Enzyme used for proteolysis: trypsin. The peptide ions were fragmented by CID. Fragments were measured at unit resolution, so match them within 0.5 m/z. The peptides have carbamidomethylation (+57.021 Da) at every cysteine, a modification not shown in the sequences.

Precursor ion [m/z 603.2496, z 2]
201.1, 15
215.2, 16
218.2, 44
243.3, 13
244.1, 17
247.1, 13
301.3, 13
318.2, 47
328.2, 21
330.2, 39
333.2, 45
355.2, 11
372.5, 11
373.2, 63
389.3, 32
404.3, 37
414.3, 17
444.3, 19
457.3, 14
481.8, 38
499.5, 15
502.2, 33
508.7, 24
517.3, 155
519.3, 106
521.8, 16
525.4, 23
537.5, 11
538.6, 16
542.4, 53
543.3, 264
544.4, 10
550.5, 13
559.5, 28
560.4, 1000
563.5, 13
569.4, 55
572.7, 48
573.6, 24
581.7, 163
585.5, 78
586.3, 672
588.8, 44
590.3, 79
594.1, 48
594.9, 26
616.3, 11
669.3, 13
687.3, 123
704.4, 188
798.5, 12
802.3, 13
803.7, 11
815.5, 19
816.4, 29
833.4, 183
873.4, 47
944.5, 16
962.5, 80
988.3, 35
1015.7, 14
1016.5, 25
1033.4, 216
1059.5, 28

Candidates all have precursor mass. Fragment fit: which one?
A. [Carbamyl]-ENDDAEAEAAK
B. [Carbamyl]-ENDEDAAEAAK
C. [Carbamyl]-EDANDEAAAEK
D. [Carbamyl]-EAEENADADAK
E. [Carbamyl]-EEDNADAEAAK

The answer is D. Matching the b and y ions to the spectrum gives 5 for A, 6 for B, 3 for C, 20 for D and 5 for E.

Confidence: strong
Fragment matches: y10 = 1033.4, y7 = 704.4, y8 = 833.4, y10 2+ = 517.3, b6 = 687.3, y5 = 519.3, y9 = 962.5, y6 = 590.3, b3 = 373.2, b8 = 873.4, y3 = 333.2, y2 = 218.2, y9 2+ = 481.8, y4 = 404.3, b9 = 988.3, y8-NH3 = 816.4, b10 = 1059.5, y10-NH3 = 1016.5, b5 = 616.3